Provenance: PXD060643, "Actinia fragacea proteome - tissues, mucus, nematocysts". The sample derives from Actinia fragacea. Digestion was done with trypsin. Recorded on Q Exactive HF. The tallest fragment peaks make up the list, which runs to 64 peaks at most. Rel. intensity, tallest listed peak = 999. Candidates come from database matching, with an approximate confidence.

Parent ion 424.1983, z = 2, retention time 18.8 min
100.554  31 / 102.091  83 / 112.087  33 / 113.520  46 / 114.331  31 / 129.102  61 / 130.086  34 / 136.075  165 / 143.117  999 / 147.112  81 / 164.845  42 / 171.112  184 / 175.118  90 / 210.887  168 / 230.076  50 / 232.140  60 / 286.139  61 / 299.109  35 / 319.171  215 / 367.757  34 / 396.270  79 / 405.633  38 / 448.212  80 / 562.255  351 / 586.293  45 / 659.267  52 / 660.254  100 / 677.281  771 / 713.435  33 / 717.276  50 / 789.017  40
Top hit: GIDNESGR
Assignment confidence: 99%
Elemental formula: C32H54N12O15
Precursor mass error: -1.3 ppm
Explained intensity: 74%
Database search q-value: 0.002
Observed mass: 846.382 Da
Specificity: one end was not made by the enzyme
Order taken from the database: G1-I2
Peak assignments: 175.118 [y1]; 232.140 [y2]; 319.171 [y3]; 448.212 [y4]; 562.255 [y5]; 677.281 [y6]; 171.112 [b2]; 286.139 [b3]; 659.267 [y6-H2O]; 660.254 [y6-NH3]; 143.117 [a2]; 230.076 [DN internal]; 112.087 [R-NH3 immonium]